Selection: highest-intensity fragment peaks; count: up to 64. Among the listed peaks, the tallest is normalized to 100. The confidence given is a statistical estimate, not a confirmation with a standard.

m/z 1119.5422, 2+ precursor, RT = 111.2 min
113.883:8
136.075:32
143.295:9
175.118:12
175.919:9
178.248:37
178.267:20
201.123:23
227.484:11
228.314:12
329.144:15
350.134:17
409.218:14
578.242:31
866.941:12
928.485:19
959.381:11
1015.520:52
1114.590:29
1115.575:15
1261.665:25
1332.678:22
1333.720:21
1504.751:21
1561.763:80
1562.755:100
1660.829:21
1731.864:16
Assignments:
y1 +R	175.118
y3 +FS	409.218
y8	928.485
y9 +S	1015.520
y10 +V	1114.590
y11 +F	1261.665
y12 +A	1332.678
y14 +GD	1504.751
y15 +G	1561.763
y16 +V	1660.829
y17 +A	1731.864
b5	578.242
a2	201.123
int(VGGD)	329.144
int(YDA)	350.134
Y immonium	136.075
y15 isotope	1562.755
Best candidate: DLYDAVGGDAFVSYGLSVFSR
ID confidence: 99%
Formula: C102H148N24O33
Calculated mass: 2237.0641 Da
Precursor error: +2.6 ppm
Backbone bonds with an ion: 11 of 20
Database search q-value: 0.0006
Measured neutral mass: 2237.070 Da

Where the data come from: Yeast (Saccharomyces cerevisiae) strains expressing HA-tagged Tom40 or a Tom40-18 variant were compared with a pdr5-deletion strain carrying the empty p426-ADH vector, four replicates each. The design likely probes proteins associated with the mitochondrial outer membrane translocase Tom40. The sample: organism: Saccharomyces cerevisiae. The peptides result from digestion with trypsin. Fragmentation type: HCD.